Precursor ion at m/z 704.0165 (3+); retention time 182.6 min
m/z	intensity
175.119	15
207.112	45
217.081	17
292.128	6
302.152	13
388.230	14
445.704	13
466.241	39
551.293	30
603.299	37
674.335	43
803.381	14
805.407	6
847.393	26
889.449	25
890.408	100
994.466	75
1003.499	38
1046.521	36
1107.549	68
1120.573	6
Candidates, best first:
- DAIDREFFLLSEAHYQR [very strong]
Chemical formula: C95H140N26O29
Error: -0.1 ppm
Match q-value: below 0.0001
From protein: Fe-S protein (PP_2340, Q88KF0)
Position in protein: 139-155
Protein's organism: Pseudomonas putida
Fragment assignments: y1+ (175.119) | y3+ (466.241) | y4+ (603.299) | y4++ (302.152) | y5+ (674.335) | y6+ (803.381) | y7+ (890.408) | y7++ (445.704) | y8+ (1003.499) | b7+ (847.393) | b8+ (994.466) | b9+ (1107.549) | int. SE (217.081) | int. YQ (292.128)

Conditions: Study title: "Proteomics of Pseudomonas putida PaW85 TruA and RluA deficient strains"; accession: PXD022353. The sample was sourced from Pseudomonas putida KT2440. Recorded for this sample: strain: PaW85 (KT2440 isogenic); material: whole cells; genotype: rluA deletion; medium: M9 glucose + casamino acids; time: mid-log phase. Protease: trypsin. Measurements were performed with LTQ Orbitrap XL as the instrument.